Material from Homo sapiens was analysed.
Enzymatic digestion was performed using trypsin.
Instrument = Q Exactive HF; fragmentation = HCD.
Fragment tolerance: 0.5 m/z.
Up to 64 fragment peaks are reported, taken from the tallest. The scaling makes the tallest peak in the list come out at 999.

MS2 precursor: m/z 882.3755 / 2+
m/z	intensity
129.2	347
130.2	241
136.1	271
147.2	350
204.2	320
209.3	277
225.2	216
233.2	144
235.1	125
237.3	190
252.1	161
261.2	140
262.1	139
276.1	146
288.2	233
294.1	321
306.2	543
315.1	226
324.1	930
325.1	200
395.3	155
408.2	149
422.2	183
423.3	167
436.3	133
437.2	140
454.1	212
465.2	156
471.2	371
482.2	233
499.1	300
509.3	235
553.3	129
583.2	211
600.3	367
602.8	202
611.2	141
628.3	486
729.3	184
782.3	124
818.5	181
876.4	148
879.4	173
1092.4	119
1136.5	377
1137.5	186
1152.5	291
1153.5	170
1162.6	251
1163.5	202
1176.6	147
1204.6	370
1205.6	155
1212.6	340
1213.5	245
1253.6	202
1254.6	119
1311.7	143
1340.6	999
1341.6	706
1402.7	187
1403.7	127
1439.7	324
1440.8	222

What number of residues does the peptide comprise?
15 residues.

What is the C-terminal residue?
It is lysine (K).

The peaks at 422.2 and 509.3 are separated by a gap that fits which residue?
The separation is 87.1, consistent with serine (S) at residue mass 87.0.

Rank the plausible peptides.
C(cam)SNHEPYFGYSGAFK (near certain, 99%)

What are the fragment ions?
  129.2 y(1)-H2O
  136.1 Y immonium
  147.2 y(1)
  276.1 y(2)-H2O
  294.1 y(2)
  422.2 y(4)
  471.2 a(4)
  482.2 b(4)-NH3
  499.1 b(4)
  509.3 y(5)
  600.3 a(5)
  611.2 b(5)-NH3
  628.3 b(5)
  729.3 y(7)
  876.4 y(8)
  1092.4 b(9)
  1136.5 y(10)
  1137.5 y(10) isotope
  1402.7 y(12)
  1403.7 y(12) isotope

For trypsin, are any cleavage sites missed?
Count: 0.

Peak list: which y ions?
y1, y2, y4, y5, y7, y8, y10 and y12.

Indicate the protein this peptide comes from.
Serotransferrin (TF, Q29443, Bos taurus), residues 202 to 216.